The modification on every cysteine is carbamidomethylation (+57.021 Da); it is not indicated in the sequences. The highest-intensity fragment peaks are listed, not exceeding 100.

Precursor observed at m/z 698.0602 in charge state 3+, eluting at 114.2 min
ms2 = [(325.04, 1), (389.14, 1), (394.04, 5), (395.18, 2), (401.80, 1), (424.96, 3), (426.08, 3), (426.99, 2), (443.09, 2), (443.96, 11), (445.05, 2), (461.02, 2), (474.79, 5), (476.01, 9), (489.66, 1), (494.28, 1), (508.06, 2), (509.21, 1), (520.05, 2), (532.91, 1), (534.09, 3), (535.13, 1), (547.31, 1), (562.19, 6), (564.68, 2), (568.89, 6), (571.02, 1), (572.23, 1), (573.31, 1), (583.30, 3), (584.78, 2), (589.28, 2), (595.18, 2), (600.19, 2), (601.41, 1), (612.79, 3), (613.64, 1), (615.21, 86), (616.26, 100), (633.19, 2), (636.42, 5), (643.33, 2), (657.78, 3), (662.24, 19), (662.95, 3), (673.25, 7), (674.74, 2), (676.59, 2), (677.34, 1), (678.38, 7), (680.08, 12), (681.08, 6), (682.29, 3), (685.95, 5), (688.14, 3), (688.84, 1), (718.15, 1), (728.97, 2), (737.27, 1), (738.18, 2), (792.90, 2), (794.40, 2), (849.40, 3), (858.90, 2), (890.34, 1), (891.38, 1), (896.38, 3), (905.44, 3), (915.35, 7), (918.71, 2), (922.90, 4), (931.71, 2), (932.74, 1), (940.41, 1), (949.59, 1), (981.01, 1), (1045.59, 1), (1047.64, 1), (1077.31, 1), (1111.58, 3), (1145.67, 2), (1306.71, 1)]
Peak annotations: 678.38 y6, 474.79 y9^2 +GNV, 738.18 y14^2, 858.90 y16^2 +EL, 792.90 b15^2
Peptide: DFLELSNLLVGNVGLIFTK, probability 90%
Modifications: none; Calculated mass: 2091.1616 Da; Error: -1.3 ppm; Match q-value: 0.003; Residues whose order the peaks leave open: D1-L3, E4-L5, S6-V10, G11-V13, G14-L15, I16-K19

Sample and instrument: Protease: trypsin. The spectra were recorded with CID fragmentation. Fragment m/z values are accurate only to about 0.5.